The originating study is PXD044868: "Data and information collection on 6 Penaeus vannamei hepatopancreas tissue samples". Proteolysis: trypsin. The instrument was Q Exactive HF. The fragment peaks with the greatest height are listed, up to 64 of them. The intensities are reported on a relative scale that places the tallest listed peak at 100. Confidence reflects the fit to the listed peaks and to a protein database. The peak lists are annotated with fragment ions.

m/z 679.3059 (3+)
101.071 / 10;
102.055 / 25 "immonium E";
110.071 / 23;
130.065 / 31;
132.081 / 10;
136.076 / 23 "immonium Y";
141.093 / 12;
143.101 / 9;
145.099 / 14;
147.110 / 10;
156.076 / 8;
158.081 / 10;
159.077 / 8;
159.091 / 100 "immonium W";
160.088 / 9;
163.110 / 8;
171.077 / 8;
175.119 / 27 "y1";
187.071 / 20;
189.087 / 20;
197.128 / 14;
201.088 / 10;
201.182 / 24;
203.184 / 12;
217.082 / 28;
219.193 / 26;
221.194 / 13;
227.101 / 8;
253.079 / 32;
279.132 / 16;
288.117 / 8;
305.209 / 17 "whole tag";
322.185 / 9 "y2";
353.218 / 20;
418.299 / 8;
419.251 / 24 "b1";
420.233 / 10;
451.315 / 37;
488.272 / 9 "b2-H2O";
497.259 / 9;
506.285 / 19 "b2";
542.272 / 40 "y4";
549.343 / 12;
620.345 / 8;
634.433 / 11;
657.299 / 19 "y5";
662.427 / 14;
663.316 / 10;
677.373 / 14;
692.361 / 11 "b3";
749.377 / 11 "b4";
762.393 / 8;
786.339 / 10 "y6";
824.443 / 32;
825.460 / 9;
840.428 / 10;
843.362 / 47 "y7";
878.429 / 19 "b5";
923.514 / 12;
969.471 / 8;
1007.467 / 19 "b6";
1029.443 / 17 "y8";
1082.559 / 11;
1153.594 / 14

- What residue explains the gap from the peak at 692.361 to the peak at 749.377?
  A difference of 57.016 is observed; it matches glycine (G), residue mass 57.021.

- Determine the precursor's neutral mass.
  The calculation (m/z − 1.00728) × 3 returns 2034.896 Da.

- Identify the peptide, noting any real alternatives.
  (+304.21)-NSWGEEWGEDGYFR (99%)